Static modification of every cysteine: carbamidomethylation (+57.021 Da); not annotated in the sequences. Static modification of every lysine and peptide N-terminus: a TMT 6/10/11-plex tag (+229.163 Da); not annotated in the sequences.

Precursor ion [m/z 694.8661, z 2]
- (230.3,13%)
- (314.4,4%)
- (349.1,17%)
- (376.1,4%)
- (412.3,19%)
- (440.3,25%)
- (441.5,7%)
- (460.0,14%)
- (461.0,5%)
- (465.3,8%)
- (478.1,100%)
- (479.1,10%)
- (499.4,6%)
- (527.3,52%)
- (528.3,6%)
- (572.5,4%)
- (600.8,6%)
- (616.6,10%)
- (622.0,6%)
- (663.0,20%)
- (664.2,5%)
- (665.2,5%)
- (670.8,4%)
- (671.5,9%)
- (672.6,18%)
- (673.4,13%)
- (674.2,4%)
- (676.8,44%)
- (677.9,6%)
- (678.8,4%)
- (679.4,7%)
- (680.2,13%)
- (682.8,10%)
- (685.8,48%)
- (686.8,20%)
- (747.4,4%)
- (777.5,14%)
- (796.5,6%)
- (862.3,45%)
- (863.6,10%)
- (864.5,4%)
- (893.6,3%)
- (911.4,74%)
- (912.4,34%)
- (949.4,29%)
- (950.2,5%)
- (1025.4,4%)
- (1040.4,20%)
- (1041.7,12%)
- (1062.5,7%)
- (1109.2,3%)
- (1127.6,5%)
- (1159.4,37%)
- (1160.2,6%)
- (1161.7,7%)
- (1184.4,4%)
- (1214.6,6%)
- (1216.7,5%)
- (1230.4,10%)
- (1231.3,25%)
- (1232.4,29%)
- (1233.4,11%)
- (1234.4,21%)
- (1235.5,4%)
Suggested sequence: PLSPTADESSR
Confidence in the match: 99%
Other contenders: none
Matched intensity: 52%
Order taken from the database: P4-A6
What each peak is: y3 at 349.1, a2 at 412.3, b2 at 440.3, b2 isotope at 441.5, y4 at 478.1, y4 isotope at 479.1, a3 at 499.4, b3 at 527.3, b3 isotope at 528.3, parent-H2O^2 at 685.8, b6 at 796.5, y8 at 862.3, b7 at 911.4, b7 isotope at 912.4, y9 at 949.4, b8 at 1040.4, y10 at 1062.5, b9 at 1127.6, b10 at 1214.6

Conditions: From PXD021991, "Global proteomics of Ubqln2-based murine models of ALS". The study covers Homo sapiens and Mus musculus. Conditions of this sample: material: hippocampus; tmt channels: Ubqln2 knockout and wild type littermates mixed; method: TMT10-plex SPS-MS3, Orbitrap Fusion; fraction: 12. Peptides were generated by digestion with trypsin. Dissociation method: CID. Fragment m/z values are accurate only to about 0.5.